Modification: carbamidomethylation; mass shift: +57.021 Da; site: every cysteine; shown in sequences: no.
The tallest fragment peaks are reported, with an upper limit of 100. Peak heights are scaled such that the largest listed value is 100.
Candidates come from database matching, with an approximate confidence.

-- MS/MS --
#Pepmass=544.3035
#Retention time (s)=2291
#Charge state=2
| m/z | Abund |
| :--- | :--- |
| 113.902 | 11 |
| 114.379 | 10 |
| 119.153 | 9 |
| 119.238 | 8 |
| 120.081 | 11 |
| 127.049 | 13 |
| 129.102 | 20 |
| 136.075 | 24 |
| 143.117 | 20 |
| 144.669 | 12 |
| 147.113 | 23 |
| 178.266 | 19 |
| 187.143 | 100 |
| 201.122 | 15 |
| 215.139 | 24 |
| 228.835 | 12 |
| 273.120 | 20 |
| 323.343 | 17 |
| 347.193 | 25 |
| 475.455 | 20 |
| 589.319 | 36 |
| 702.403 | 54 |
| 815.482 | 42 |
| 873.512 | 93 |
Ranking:
1) GSQLIELAEK [0.99]
Modified residues: none; Monoisotopic mass: 1086.5921 Da; Mass error: +0.3 ppm; Backbone bonds with an ion: 5 of 9; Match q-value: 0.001; Precursor neutral mass: 1086.592 Da; Stretches of unproven order: G1-Q3, E6-L7, A8-E9
Assignments:
* 127.049 = b2-H2O
* 129.102 = y1-H2O
* 147.113 = y1
* 273.120 = b3
* 347.193 = y3
* 589.319 = y5
* 702.403 = y6
* 815.482 = y7

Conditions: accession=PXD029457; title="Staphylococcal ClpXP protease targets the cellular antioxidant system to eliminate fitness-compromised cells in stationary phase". Organism of origin: Staphylococcus aureus. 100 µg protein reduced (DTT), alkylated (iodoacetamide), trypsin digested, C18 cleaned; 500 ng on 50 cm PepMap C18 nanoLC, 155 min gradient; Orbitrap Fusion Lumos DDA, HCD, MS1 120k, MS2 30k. The proteins were cleaved with trypsin. The instrument in this experiment was Orbitrap Fusion Lumos.